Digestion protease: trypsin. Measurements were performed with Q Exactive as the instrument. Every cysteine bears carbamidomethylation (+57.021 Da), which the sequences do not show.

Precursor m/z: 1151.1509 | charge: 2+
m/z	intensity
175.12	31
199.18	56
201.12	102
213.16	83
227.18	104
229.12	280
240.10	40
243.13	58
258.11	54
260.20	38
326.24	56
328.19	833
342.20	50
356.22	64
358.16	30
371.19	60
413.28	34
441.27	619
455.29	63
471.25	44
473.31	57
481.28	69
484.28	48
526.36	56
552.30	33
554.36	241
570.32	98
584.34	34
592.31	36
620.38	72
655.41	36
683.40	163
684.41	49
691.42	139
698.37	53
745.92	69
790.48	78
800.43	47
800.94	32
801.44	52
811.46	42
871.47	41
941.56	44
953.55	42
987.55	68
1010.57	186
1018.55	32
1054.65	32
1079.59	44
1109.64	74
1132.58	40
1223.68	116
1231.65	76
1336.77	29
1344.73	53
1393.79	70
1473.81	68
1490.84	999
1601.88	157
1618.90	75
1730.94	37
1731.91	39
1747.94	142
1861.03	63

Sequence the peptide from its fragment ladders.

For precursor m/z 1151.1509 and charge 2+: neutral mass 2300.287 Da.

y-ion series, C-terminus onward, starting at 19.018 (water plus a proton):
y2 260.20: +241.18 = possibly K + L/I (order not shown)
y4 473.31: +213.11 = possibly G + R, or N + V (order not shown)
y5 620.38: +147.07 = F
y6 691.42: +71.04 = A
y7 790.48: +99.06 = V
y8 953.55: +163.07 = Y
y9 1010.57: +57.02 = G
y10 1109.64: +99.07 = V
y11 1223.68: +114.04 = N
y12 1336.77: +113.09 = L/I
y13 1393.79: +57.02 = G
y14 1490.84: +97.05 = P
y15 1618.90: +128.06 = Q
y16 1747.94: +129.04 = E
y17 1861.03: +113.09 = L/I
Intact peptide (MH+) less the final y ion: 440.26 = an unassigned stretch

The b ions, taken from the N-terminus, build up from a proton (1.007):
b2 229.12: +228.11 = possibly D + L/I, or E + V, or M + P (order not shown)
b3 328.19: +99.07 = V
b4 441.27: +113.08 = L/I
b5 554.36: +113.09 = L/I
b6 683.40: +129.04 = E
b7 811.46: +128.06 = Q

From these steps alone: <228.11>VLLEQPGLNVGYVAF<213.11><241.18>. L = Leu or Ile.

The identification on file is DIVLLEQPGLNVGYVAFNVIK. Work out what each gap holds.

228.11 = DI (calculated 228.111)
213.11 = NV (calculated 213.111)
241.18 = IK (calculated 241.179)
Total: 2300.278 Da calculated, 2300.287 Da from the precursor.

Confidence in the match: secure
Marked peaks:
199.18,internal-LL-CO
201.12,a(2)
213.16,internal-IV
227.18,internal-LL
229.12,b(2)
240.10,internal-EQ-H2O
243.13,internal-LE
258.11,internal-EQ
260.20,y(2)
326.24,internal-IVL
328.19,b(3)
356.22,internal-LLE
371.19,internal-LEQ
413.28,a(4)
441.27,b(4)
455.29,internal-VLLE
473.31,y(4)
481.28,internal-PGLNV
484.28,internal-LLEQ
526.36,a(5)
554.36,b(5)
620.38,y(5)
655.41,a(6)
683.40,b(6)
684.41,b(6)+i
691.42,y(6)
745.92,y(14)^2
790.48,y(7)
801.44,y(15)-NH3^2
811.46,b(7)
953.55,y(8)
987.55,y(18)^2
1010.57,y(9)
1109.64,y(10)
1223.68,y(11)
1336.77,y(12)
1393.79,y(13)
1473.81,y(14)-NH3
1490.84,y(14)
1601.88,y(15)-NH3
1618.90,y(15)
1747.94,y(16)
1861.03,y(17)